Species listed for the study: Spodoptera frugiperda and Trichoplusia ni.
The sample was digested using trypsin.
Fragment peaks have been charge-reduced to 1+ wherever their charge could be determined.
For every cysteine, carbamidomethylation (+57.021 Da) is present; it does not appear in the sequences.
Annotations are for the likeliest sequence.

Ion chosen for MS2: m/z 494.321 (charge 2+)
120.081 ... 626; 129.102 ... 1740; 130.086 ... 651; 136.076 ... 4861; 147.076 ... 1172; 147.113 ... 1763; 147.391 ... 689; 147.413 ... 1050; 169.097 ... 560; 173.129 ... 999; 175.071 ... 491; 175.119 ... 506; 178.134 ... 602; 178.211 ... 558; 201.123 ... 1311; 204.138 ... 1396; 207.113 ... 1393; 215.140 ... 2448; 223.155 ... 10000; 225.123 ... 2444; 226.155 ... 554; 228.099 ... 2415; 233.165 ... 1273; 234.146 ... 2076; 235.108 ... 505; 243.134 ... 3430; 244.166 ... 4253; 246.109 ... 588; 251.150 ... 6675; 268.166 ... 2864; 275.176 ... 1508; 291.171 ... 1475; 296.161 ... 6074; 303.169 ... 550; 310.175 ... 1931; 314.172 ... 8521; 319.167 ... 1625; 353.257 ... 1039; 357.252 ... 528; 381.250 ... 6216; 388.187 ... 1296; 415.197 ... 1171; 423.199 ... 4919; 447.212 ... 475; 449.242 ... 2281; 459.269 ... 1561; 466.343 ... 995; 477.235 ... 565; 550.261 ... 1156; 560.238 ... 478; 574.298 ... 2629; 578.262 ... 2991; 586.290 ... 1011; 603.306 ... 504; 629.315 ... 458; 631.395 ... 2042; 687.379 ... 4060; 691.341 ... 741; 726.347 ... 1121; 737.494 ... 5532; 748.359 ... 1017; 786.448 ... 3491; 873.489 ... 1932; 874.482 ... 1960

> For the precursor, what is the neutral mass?
It comes to 986.627 Da, via (m/z − 1.00728) × 2.

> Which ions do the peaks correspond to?
  147.113 y_1
  244.166 y_2
  357.252 y_3
  737.494 y_7
  251.150 b_2
  631.395 b_6
  129.102 y_1-H2O
  130.086 y_1-NH3
  226.155 y_2-H2O
  223.155 a_2
  268.166 PAV internal
  381.250 IPAV internal

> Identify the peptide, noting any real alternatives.
HIPAVLIPK
Probability correct: 0.95